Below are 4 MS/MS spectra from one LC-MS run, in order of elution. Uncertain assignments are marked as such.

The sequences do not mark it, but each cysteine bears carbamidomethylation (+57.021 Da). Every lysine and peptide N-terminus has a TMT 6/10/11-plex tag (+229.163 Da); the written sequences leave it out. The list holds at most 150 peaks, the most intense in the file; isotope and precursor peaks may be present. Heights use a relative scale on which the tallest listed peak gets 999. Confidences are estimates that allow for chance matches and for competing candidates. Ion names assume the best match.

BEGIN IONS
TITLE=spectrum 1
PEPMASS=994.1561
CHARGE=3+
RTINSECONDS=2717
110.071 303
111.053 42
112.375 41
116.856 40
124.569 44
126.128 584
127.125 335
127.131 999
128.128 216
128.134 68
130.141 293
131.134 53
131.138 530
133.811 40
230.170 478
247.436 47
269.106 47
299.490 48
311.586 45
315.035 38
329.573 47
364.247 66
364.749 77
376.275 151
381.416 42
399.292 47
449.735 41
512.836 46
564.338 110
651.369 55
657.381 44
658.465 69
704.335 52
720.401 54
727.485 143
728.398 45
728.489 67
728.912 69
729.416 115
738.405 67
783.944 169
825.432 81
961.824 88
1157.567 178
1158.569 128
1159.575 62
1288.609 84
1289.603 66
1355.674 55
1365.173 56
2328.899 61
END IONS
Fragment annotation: 376.275 (y1), 564.338 (y3), 651.369 (y4), 738.405 (y5), 825.432 (y6), 1157.567 (y10), 1288.609 (y11), 658.465 (b2), 704.335 (y12-H2O++), 727.485 (b3-H3PO4), 364.247 (b3-H3PO4++), 512.836 (b6-H3PO4++), 728.912 (b12-H3PO4++), 269.106 (int(HM)), 110.071 (H immonium), 230.170 (tag ion), 126.128 (reporter), 127.125 (reporter), 127.131 (reporter), 128.128 (reporter), 128.134 (reporter), 130.141 (reporter), 131.134 (reporter), 131.138 (reporter), 364.749 (b3-H3PO4++ iso1), 728.489 (b3-H3PO4 iso1), 729.416 (b12-H3PO4++ iso1), 1158.569 (y10 iso1), 1159.575 (y10 iso2), 1289.603 (y11 iso1)
First choice: AKS(ph)PISSGSGGSHMSGTSSSSGMK via the M+1 peak (probable)
Calculated monoisotopic mass: 2978.4447 Da
Order taken from the database: A1-K2, S3-H13, S15-S18, G22-M23

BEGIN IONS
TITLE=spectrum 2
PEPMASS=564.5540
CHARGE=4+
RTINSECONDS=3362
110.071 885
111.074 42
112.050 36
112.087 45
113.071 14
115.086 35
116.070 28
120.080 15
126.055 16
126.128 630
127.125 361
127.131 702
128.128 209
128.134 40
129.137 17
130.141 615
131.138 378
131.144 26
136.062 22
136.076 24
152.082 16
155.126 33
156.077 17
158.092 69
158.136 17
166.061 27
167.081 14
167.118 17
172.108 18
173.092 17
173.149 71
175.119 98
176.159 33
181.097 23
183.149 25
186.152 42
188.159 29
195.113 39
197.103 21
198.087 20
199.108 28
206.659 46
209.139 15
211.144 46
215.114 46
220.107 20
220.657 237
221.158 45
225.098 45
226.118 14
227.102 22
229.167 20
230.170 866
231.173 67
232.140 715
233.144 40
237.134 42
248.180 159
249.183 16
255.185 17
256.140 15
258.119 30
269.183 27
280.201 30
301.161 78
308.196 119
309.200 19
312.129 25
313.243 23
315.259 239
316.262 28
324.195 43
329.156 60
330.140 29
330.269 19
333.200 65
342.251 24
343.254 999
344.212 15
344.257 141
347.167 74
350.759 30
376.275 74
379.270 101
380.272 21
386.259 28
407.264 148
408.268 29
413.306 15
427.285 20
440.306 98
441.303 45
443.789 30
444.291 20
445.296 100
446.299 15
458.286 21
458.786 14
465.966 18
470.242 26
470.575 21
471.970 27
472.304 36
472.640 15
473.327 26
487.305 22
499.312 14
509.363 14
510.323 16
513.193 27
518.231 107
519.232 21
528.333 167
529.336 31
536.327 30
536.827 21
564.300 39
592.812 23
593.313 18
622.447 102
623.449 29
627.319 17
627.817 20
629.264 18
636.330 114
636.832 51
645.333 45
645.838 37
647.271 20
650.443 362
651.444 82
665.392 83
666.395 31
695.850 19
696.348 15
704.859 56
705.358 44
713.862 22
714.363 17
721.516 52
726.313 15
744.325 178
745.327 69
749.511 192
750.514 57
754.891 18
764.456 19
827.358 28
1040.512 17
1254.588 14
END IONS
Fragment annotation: 175.119 (y1), 232.140 (y2), 347.167 (y3), 518.231 (y5), 647.271 (y6), 744.325 (y7), 343.254 (b1), 440.306 (b2), 650.443 (b4), 749.511 (b5), 443.789 (b6++), 487.305 (b7++), 158.092 (y1-NH3), 215.114 (y2-NH3), 329.156 (y3-H2O), 330.140 (y3-NH3), 629.264 (y6-H2O), 726.313 (y7-H2O), 827.358 (y8-H3PO4), 592.812 (y9-H3PO4++), 636.330 (y10-H3PO4++), 704.859 (y11-H3PO4++), 315.259 (a1), 509.363 (a3), 622.447 (a4), 721.516 (a5), 167.118 (int(PP-CO)), 183.149 (int(PL-CO)), 195.113 (int(PP)), 197.103 (int(HS-CO)), 199.108 (int(PE-CO)), 209.139 (int(VH-CO)), 211.144 (int(PL)), 225.098 (int(HS)), 227.102 (int(PE)), 237.134 (int(VH)), 308.196 (int(PPL)), 407.264 (int(PPLV)), 427.285 (int(SK-H2O)), 445.296 (int(SK)), 513.193 (int(PEGNN(deam))), 110.071 (H immonium), 112.087 (R-NH3 immonium), 230.170 (tag ion), 126.128 (reporter), 127.125 (reporter), 127.131 (reporter), 128.128 (reporter), 128.134 (reporter), 129.137 (reporter), 130.141 (reporter), 131.138 (reporter), 131.144 (reporter), 111.074 (H immonium iso1), 231.173 (tag ion iso1), 233.144 (y2 iso1), 309.200 (int(PPL) iso1), 316.262 (a1 iso1), 344.257 (b1 iso1), 408.268 (int(PPLV) iso1), 444.291 (b6++ iso1), 446.299 (int(SK) iso1), 519.232 (y5 iso1), 593.313 (y9-H3PO4++ iso1), 623.449 (a4 iso1), 636.832 (y10-H3PO4++ iso1), 651.444 (b4 iso1), 705.358 (y11-H3PO4++ iso1), 745.327 (y7 iso1), 750.514 (b5 iso1)
First choice: IPPLVHSKT(ph)PEGNN(deam)GR (favoured)

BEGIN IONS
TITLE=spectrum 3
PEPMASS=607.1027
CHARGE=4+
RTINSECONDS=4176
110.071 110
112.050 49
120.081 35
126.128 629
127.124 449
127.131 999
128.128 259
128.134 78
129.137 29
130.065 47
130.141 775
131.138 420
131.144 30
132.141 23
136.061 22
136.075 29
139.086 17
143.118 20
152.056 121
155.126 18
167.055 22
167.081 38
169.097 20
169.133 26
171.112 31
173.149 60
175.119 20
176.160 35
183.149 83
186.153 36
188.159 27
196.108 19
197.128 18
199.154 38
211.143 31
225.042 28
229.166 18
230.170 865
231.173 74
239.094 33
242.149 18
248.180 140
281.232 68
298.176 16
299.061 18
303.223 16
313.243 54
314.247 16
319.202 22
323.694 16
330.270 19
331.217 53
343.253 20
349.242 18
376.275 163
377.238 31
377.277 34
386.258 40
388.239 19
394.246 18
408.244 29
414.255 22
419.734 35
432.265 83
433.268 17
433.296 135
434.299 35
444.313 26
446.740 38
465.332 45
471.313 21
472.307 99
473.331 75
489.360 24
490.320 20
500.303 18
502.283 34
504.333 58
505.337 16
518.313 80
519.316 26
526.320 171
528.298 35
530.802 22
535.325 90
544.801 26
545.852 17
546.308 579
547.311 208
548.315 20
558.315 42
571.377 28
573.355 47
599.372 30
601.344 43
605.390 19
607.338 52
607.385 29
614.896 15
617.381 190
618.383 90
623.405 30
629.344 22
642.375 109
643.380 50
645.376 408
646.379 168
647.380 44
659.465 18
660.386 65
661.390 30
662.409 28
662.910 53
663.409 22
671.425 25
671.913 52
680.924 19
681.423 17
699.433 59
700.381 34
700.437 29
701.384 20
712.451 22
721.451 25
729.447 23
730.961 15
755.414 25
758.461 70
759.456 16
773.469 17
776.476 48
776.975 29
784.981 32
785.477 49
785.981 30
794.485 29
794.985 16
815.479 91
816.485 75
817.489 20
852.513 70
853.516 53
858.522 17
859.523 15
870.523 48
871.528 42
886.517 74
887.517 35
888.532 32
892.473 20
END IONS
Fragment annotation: 376.275 (y1), 433.296 (y2), 504.333 (y3), 331.217 (b1), 432.265 (b2), 546.308 (b3), 645.376 (b4), 758.461 (b5), 815.479 (b6), 886.517 (b7), 573.355 (y4-H3PO4), 660.386 (y5-H3PO4), 773.469 (y6-H3PO4), 870.523 (y7-H3PO4), 784.981 (y12-H3PO4++), 414.255 (b2-H2O), 528.298 (b3-H2O), 303.223 (a1), 518.313 (a3), 617.381 (a4), 858.522 (a7), 242.149 (int(LGA)), 298.176 (int(PLS)), 571.377 (int(VNK)), 230.170 (tag ion), 126.128 (reporter), 127.124 (reporter), 127.131 (reporter), 128.128 (reporter), 128.134 (reporter), 129.137 (reporter), 130.141 (reporter), 131.138 (reporter), 131.144 (reporter), 132.141 (reporter iso1), 231.173 (tag ion iso1), 377.277 (y1 iso1), 433.268 (b2 iso1), 434.299 (y2 iso1), 505.337 (y3 iso1), 519.316 (a3 iso1), 547.311 (b3 iso1), 548.315 (b3 iso2), 618.383 (a4 iso1), 646.379 (b4 iso1), 647.380 (b4 iso2), 661.390 (y5-H3PO4 iso1), 785.477 (y12-H3PO4++ iso1), 785.981 (y12-H3PO4++ iso2), 816.485 (b6 iso1), 817.489 (b6 iso2), 859.523 (a7 iso1), 871.528 (y7-H3PO4 iso1), 887.517 (b7 iso1)
First choice: TTNVLGAVNKPLSS(ph)AGK via the M+1 peak (favoured) or TTNVLGAVNKPLS(ph)SAGK via the M+1 peak (outside chance)
The doubt is over which residue is modified.

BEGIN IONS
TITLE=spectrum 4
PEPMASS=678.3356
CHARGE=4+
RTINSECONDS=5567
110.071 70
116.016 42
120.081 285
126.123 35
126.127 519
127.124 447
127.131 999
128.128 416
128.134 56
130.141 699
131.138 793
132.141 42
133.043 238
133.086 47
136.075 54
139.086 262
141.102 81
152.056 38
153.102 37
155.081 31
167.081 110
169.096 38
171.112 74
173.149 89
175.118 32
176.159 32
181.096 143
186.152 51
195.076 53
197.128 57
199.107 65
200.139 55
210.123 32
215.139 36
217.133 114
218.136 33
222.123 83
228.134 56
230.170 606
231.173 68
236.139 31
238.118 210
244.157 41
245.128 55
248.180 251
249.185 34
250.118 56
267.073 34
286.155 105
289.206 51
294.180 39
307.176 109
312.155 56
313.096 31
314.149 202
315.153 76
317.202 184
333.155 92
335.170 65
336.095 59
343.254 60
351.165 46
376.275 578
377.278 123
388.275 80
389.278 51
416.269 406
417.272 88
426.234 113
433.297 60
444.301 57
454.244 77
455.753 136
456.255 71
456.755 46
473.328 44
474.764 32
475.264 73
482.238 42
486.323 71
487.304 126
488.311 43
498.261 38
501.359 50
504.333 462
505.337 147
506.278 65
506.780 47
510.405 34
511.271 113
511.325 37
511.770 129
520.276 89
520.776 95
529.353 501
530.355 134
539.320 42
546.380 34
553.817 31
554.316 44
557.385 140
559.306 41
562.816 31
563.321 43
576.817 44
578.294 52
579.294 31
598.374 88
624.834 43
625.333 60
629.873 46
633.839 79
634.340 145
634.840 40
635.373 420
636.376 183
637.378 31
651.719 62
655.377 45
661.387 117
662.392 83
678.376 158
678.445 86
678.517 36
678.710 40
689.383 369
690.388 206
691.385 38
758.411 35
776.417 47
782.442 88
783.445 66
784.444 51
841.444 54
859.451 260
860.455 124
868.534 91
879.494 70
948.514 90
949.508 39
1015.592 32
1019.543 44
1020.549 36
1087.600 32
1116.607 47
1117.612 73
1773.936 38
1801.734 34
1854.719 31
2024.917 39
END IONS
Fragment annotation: 376.275 (y1), 504.333 (y2), 635.373 (y3), 782.442 (y4), 879.494 (y5), 317.202 (b1), 416.269 (b2), 529.353 (b3), 689.383 (b4), 776.417 (b5), 486.323 (y2-H2O), 487.304 (y2-NH3), 244.157 (y2-NH3++), 948.514 (y6-H3PO4), 474.764 (y6-H3PO4++), 1019.543 (y7-H3PO4), 1116.607 (y8-H3PO4), 758.411 (b5-H2O), 859.451 (b6-H3PO4), 289.206 (a1), 388.275 (a2), 501.359 (a3), 661.387 (a4), 336.095 (int(PAS(ph))), 426.234 (int(PTIN)), 539.320 (int(PTINI)), 120.081 (F immonium), 133.043 (C(cam) immonium), 230.170 (tag ion), 126.123 (reporter), 126.127 (reporter), 127.124 (reporter), 127.131 (reporter), 128.128 (reporter), 128.134 (reporter), 130.141 (reporter), 131.138 (reporter), 132.141 (reporter iso1), 231.173 (tag ion iso1), 377.278 (y1 iso1), 417.272 (b2 iso1), 475.264 (y6-H3PO4++ iso1), 488.311 (y2-NH3 iso1), 505.337 (y2 iso1), 530.355 (b3 iso1), 636.376 (y3 iso1), 637.378 (y3 iso2), 662.392 (a4 iso1), 690.388 (b4 iso1), 691.385 (b4 iso2), 783.445 (y4 iso1), 784.444 (y4 iso2), 860.455 (b6-H3PO4 iso1), 1020.549 (y7-H3PO4 iso1), 1117.612 (y8-H3PO4 iso1)
First choice: SVLCST(ph)PTINIPAS(ph)PFMQK via the M+1 peak (probable) or SVLCSTPT(ph)INIPAS(ph)PFMQK via the M+1 peak (outside chance)
The doubt is over which residue is modified.
Calculated monoisotopic mass: 2708.3126 Da
Order taken from the database: T6-S14

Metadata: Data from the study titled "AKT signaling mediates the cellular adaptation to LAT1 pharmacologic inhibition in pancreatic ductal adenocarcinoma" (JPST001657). In terms of species, the sample is from Homo sapiens. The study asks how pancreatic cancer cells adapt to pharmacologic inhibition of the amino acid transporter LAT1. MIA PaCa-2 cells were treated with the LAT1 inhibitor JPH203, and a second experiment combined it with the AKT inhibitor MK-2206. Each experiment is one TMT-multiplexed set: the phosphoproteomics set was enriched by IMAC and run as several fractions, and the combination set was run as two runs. For digestion, trypsin was used. The mass spectrometer used for acquisition was Q Exactive.